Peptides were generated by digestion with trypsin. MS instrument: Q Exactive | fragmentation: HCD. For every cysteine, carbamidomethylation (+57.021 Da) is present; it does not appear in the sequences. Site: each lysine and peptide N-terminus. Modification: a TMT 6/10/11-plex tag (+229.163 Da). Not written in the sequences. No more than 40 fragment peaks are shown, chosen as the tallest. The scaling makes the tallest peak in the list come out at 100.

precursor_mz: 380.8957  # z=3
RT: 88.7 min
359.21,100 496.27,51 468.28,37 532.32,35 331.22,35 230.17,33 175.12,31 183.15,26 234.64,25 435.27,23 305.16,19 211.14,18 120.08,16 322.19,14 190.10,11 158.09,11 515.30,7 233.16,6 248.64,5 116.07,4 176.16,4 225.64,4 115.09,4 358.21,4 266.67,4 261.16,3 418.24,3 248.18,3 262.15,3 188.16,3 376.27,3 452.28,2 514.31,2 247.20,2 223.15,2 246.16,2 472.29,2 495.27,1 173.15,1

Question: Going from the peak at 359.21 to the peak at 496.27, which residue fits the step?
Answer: The residue matching the gap of 137.06 is histidine (H), residue mass 137.06.

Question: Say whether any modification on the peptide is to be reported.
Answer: No modification to report.

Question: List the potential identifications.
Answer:
#1 EHIPLFR (confident)

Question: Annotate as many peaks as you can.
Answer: 359.21 [b1], 496.27 [b2], 468.28 [a2], 532.32 [y4], 331.22 [a1], 230.17 [tag ion], 175.12 [y1], 183.15 [int(IP-CO)], 435.27 [y3], 305.16 [y2-NH3], 211.14 [int(IP)], 120.08 [imm(F)], 322.19 [y2], 158.09 [y1-NH3], 515.30 [y4-NH3], 233.16 [int(LF-CO)], 248.64 [b2 2+], 358.21 [int(PLF)], 266.67 [y4 2+], 261.16 [int(LF)], 418.24 [y3-NH3], 514.31 [y4-H2O]

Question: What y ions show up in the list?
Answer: y1, y2, y3 and y4.

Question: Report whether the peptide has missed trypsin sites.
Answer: It has none.